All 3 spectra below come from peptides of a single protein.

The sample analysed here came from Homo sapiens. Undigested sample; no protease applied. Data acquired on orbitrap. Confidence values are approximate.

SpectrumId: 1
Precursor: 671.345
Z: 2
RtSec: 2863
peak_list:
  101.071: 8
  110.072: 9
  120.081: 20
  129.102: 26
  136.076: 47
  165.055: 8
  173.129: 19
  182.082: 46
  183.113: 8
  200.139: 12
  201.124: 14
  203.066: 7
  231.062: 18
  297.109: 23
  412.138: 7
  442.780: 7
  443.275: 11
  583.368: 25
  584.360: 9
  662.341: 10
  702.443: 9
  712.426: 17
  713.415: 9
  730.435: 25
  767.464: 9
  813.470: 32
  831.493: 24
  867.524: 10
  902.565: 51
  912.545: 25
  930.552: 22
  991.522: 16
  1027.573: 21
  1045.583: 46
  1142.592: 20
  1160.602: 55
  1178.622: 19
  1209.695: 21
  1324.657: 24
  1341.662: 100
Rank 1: QVRAKFTVDDY (0.99)
Assigned peaks: 101.071 a1+; 120.081 Imm-F; 136.076 Imm-Y; 173.129 internal TV-CO; 182.082 y1+; 183.113 internal TV-H2O; 200.139 a2+; 201.124 internal TV; 203.066 internal DD-CO; 231.062 internal DD; 297.109 y2+; 412.138 y3+; 583.368 b5+; 662.341 precursor-H2O++; 702.443 a6+; 712.426 b6-H2O+; 713.415 b6-NH3+; 730.435 b6+; 813.470 b7-H2O+; 831.493 b7+; 902.565 a8+; 912.545 b8-H2O+; 930.552 b8+; 1027.573 b9-H2O+; 1045.583 b9+; 1142.592 b10-H2O+; 1160.602 b10+

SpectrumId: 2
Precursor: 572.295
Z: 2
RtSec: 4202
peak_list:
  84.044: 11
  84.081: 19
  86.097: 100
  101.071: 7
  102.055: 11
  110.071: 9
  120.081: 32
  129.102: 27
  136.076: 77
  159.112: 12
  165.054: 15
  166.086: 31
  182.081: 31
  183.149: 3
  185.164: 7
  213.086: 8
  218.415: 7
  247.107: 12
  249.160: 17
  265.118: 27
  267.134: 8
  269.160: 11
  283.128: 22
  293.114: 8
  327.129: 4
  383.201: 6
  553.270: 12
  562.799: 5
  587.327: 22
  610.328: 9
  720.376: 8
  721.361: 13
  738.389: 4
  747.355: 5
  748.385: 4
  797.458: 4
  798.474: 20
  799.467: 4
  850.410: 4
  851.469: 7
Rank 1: EYLQNLNHI (0.99)
Assigned peaks: 84.044 Imm-E-H2O; 86.097 Imm-L/I; 101.071 Imm-Q; 102.055 a1+; 110.071 Imm-H; 136.076 Imm-Y; 265.118 a2+; 269.160 y2+; 293.114 b2+; 383.201 y3+; 610.328 y5+; 721.361 y6-NH3+; 738.389 y6+; 851.469 y7+

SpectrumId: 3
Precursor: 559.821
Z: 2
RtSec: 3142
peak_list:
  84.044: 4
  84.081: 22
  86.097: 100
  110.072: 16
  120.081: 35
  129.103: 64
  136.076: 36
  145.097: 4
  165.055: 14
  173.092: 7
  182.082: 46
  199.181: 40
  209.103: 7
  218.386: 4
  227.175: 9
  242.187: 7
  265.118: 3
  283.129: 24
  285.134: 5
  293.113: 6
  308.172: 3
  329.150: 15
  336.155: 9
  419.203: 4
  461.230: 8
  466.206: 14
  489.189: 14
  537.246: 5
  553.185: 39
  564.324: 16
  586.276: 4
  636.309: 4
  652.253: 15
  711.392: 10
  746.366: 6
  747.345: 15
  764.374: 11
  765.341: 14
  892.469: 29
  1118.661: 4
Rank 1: ILKQVAHFY (0.99)
Assigned peaks: 84.044 Imm-Q-NH3; 84.081 Imm-K-NH3; 86.097 Imm-L/I; 110.072 Imm-H; 120.081 Imm-F; 136.076 Imm-Y; 182.082 y1+; 199.181 a2+; 209.103 internal AH; 227.175 b2+; 242.187 internal LK; 285.134 internal HF; 308.172 internal VAH; 329.150 y2+; 466.206 y3+; 537.246 y4+; 636.309 y5+; 747.345 y6-NH3+; 764.374 y6+; 892.469 y7+

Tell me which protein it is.
Cytoplasmic dynein 2 heavy chain 1 (DYNC2H1, Q8NCM8).